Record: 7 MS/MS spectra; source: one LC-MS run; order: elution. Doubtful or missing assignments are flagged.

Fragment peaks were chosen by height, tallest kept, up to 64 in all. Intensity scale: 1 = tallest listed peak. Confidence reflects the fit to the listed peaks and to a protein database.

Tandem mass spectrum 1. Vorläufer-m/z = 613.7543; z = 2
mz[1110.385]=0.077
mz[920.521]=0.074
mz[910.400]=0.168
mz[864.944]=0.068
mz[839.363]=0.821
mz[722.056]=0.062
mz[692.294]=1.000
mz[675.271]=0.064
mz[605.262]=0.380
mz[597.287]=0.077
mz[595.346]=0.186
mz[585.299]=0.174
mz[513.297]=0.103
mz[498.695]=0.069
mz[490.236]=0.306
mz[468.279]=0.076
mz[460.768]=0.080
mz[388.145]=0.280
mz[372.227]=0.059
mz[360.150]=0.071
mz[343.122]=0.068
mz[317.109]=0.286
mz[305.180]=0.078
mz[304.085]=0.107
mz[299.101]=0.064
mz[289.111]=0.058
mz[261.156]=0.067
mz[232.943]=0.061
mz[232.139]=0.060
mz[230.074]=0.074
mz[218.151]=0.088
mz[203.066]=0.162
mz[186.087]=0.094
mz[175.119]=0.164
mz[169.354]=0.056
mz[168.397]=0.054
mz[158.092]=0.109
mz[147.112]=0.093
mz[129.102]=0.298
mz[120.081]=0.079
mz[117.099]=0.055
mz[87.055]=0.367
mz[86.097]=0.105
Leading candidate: SDNAFSN[Deamidated]GNSGR [about even, 40%]
Fragment assignments:
m/z 87.055: imm. N
m/z 120.081: imm. F
m/z 158.092: y1-NH3
m/z 175.119: y1
m/z 186.087: NA internal
m/z 203.066: b2
m/z 230.074: DN internal
m/z 232.139: y2
m/z 289.111: a3
m/z 299.101: b3-H2O
m/z 317.109: b3
m/z 360.150: a4
m/z 388.145: b4
m/z 490.236: y5
m/z 605.262: y6
m/z 675.271: y7-NH3
m/z 692.294: y7
m/z 839.363: y8
m/z 910.400: y9

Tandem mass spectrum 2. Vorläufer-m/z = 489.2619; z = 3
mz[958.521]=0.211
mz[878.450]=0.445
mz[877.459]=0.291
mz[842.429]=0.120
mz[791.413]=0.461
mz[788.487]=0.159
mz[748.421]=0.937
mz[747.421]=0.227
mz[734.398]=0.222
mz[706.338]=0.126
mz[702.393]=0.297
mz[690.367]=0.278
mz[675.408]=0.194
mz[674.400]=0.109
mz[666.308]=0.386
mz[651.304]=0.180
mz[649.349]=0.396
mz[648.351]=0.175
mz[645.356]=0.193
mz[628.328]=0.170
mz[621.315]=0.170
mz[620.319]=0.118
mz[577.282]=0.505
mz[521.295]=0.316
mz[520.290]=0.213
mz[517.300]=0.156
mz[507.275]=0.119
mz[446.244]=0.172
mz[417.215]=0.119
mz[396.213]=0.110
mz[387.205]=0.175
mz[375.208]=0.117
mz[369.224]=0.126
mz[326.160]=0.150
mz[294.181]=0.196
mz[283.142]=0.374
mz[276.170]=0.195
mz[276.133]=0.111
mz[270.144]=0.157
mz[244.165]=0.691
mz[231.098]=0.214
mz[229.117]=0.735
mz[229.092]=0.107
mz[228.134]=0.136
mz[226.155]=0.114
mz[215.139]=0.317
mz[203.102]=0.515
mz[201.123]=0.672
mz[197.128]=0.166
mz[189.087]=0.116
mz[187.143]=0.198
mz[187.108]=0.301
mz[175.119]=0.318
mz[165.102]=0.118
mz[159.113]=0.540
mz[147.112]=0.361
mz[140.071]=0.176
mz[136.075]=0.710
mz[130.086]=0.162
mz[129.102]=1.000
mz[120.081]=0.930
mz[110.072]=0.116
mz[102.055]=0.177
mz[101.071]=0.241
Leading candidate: TEFKEAIQEQIK at M+2 [highly likely, 90%]
Modifications: none
Intensity explained: 24%
Fragment assignments:
m/z 101.071: imm. Q
m/z 102.055: imm. E
m/z 120.081: imm. F
m/z 129.102: y1-H2O
m/z 130.086: y1-NH3
m/z 147.112: y1
m/z 203.102: a2
m/z 231.098: b2
m/z 517.300: y4
m/z 628.328: y5-NH3
m/z 645.356: y5
m/z 706.338: b6
m/z 958.521: y8

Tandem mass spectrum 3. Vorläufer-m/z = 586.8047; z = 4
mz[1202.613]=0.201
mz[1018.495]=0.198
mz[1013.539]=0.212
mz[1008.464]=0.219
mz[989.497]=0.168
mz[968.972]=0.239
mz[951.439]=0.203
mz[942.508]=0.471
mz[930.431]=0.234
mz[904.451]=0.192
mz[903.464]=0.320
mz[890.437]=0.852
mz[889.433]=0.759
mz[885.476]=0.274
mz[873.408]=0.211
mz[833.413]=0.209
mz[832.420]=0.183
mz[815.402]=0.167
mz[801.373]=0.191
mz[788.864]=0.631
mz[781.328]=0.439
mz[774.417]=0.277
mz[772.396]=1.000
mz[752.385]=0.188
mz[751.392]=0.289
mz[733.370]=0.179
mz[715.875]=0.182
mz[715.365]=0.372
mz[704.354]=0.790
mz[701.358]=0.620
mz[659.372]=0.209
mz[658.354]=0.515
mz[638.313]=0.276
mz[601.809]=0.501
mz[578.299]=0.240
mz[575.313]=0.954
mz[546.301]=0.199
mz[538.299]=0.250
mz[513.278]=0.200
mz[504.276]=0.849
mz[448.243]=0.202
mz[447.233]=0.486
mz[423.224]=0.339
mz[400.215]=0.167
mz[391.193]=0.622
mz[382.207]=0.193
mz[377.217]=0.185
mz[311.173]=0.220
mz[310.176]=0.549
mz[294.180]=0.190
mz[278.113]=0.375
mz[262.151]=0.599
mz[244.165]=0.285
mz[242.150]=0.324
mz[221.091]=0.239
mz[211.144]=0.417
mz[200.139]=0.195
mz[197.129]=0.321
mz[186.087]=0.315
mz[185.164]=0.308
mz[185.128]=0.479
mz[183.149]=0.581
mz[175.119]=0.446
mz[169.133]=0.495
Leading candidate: LPPVETNYNLGNKEDIVHYK at M+1 [almost certain, 99%]
Modifications: none
Intensity explained: 35%
Fragment assignments:
m/z 183.149: a2
m/z 211.144: b2
m/z 294.180: PPV internal
m/z 310.176: y2
m/z 391.193: YNL internal
m/z 423.224: PPVE internal
m/z 447.233: y3
m/z 513.278: IVHY internal
m/z 546.301: y4
m/z 601.809: y10²⁺
m/z 638.313: PPVETN internal
m/z 658.354: y11²⁺
m/z 715.365: y12²⁺
m/z 751.392: b7
m/z 774.417: y6
m/z 890.437: b16-H2O²⁺
m/z 903.464: y7
m/z 904.451: y15²⁺
m/z 968.972: y16²⁺
m/z 1013.539: y8-H2O
m/z 1018.495: y17²⁺
m/z 1202.613: y10

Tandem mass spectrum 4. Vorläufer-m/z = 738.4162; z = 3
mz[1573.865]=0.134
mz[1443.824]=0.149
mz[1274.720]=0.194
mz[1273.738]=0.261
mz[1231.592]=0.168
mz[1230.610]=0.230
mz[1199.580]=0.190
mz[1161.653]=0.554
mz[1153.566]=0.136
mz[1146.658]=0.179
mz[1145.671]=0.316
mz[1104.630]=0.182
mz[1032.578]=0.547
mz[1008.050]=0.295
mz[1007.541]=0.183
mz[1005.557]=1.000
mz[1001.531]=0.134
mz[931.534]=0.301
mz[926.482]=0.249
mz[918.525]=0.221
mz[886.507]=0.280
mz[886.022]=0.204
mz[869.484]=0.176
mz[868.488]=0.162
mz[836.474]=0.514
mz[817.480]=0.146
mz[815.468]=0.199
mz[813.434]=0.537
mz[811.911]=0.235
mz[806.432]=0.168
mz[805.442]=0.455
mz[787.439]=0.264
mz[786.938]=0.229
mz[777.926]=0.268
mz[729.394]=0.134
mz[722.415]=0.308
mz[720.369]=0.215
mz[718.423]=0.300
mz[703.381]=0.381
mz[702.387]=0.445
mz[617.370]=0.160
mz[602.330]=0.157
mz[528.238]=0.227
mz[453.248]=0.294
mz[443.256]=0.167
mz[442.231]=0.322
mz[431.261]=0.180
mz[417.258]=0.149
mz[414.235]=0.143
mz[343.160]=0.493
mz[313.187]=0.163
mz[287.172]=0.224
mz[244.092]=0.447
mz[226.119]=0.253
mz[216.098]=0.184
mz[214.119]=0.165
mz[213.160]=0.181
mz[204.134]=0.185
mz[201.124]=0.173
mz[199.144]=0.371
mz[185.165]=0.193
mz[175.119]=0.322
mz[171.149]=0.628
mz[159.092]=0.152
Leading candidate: VVNEVVEGLQLTNVTTVNKR at M+1 [almost certain, 99%]
Modifications: none
Intensity explained: 41%
Fragment assignments:
m/z 171.149: a2
m/z 175.119: y1
m/z 199.144: b2
m/z 313.187: b3
m/z 343.160: VNE internal
m/z 414.235: a4
m/z 417.258: y3
m/z 442.231: b4
m/z 617.370: y5
m/z 718.423: y6
m/z 722.415: y13²⁺
m/z 777.926: y14-H2O²⁺
m/z 786.938: y14²⁺
m/z 787.439: y14²⁺+i
m/z 817.480: y7
m/z 836.474: y15²⁺
m/z 886.022: y16²⁺
m/z 931.534: y8
m/z 1007.541: y18²⁺
m/z 1008.050: y18²⁺+i
m/z 1032.578: y9
m/z 1145.671: y10
m/z 1273.738: y11
m/z 1443.824: y13

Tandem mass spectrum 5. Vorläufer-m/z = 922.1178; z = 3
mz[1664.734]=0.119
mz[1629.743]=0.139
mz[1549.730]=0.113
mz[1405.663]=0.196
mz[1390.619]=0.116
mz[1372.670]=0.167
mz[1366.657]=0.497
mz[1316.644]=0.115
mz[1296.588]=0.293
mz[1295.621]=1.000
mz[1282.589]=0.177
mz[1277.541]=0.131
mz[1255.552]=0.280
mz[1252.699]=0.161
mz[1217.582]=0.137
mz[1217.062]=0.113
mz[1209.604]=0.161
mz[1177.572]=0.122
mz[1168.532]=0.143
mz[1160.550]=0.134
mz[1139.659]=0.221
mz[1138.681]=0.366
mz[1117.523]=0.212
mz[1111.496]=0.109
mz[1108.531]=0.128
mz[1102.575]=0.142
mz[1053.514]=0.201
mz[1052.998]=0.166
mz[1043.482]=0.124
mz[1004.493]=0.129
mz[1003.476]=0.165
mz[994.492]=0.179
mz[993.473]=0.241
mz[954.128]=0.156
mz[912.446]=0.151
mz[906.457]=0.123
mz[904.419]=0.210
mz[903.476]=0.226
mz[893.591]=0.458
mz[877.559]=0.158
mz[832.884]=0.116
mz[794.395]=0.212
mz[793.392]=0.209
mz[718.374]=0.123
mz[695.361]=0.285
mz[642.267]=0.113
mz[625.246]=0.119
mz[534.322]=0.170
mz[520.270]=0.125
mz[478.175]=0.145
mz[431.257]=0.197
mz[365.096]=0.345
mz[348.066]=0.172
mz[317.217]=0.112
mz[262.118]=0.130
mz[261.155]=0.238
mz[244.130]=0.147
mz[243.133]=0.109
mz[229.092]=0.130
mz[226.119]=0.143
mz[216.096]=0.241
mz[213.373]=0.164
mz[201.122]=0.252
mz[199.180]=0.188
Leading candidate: VTNNTEVVNYSHSTDFFLTYGINK at M+1 [less likely, 35%]; or VTNN[Deamidated]TEVVNYSHSTDFFLTYGINK [less likely, 25%]; or VTN[Deamidated]NTEVVNYSHSTDFFLTYGINK [less likely, 25%]
Either deamidation, or the instrument picked a heavier isotope.
Fragment assignments (best match):
m/z 201.122: b2
m/z 244.130: y2-NH3
m/z 261.155: y2
m/z 431.257: y4
m/z 642.267: b6-NH3
m/z 695.361: y6
m/z 994.492: y17-H2O²⁺
m/z 1003.476: y17²⁺
m/z 1052.998: y18²⁺
m/z 1102.575: y9
m/z 1108.531: y19-H2O²⁺
m/z 1117.523: y19²⁺
m/z 1405.663: y12
m/z 1629.743: y14

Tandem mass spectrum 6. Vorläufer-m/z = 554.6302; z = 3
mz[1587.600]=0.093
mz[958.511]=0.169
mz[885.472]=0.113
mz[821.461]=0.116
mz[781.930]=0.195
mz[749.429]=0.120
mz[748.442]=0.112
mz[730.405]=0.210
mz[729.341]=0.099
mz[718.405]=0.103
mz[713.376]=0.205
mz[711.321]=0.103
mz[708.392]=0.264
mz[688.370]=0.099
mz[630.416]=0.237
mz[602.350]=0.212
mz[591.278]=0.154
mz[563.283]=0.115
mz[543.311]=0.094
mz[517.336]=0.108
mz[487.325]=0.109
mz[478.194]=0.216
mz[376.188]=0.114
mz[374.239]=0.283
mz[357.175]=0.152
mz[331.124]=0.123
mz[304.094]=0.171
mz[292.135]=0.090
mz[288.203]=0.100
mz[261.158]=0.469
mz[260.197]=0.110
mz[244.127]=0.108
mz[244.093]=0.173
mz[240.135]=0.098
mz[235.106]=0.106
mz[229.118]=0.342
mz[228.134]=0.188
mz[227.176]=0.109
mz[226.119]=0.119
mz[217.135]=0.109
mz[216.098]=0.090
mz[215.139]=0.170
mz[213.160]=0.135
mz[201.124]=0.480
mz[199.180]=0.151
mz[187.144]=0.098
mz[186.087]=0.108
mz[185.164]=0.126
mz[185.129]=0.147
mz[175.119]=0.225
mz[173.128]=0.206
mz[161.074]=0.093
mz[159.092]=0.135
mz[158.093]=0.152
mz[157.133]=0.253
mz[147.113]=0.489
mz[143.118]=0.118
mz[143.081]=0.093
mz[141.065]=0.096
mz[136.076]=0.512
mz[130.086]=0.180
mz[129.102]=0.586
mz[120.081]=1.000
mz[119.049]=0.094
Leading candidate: FSQDLIDLQN[Deamidated]IINK [almost certain, 99%]
Modifications: deamidation on N10
Mass error: +0.9 ppm
Intensity explained: 41%
Fragment assignments:
m/z 120.081: imm. F
m/z 129.102: y1-H2O
m/z 130.086: y1-NH3
m/z 147.113: y1
m/z 235.106: b2
m/z 244.127: y2-NH3
m/z 261.158: y2
m/z 331.124: SQD internal
m/z 357.175: QDL internal
m/z 374.239: y3
m/z 478.194: b4
m/z 487.325: y4
m/z 563.283: a5
m/z 591.278: b5
m/z 602.350: y5
m/z 713.376: y6-NH3
m/z 730.405: y6
m/z 958.511: y8

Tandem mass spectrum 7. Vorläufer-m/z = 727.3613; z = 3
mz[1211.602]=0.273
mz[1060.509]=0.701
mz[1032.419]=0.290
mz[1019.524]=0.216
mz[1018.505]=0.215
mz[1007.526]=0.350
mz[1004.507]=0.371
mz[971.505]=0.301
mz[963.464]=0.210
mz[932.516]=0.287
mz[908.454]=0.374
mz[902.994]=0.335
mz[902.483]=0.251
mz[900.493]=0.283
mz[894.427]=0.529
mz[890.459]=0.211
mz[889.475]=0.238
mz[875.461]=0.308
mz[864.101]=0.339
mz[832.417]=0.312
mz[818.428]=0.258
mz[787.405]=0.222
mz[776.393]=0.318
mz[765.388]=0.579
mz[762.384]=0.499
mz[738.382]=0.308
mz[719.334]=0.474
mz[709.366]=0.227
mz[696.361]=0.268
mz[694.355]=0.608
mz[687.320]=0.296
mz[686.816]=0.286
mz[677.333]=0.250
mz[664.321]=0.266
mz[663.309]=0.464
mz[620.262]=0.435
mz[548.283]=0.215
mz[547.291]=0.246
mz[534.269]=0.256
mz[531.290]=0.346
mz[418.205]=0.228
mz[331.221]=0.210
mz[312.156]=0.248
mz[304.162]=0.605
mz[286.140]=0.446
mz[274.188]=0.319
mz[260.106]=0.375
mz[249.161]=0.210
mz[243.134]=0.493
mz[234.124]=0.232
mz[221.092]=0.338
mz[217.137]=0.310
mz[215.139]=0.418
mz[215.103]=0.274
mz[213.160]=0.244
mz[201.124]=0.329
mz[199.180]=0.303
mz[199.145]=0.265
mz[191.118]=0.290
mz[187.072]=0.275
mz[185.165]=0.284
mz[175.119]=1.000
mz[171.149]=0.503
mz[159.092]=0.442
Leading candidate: AGM[Oxidation]PAITASGDALLEAYINER at M+1 [highly likely, 90%]
Modifications: oxidation on M3
Intensity explained: 21%
Fragment assignments:
m/z 175.119: y1
m/z 304.162: y2
m/z 418.205: y3
m/z 531.290: y4
m/z 677.333: y5-NH3
m/z 694.355: y5
m/z 765.388: y6
m/z 894.427: y7
m/z 1007.526: y8

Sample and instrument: The specimen is from Maribacter sp. MAR_2009_72. The sample: strain: MAR_2009_72 (DSM 29384); material: cells; medium: HaHa_100V with 0.3 g/L casamino acids; treatment: galactose; dose: 2 g/L; time: harvest at OD600 0.25. The digestion used trypsin. Measured on Q Exactive HF (HCD).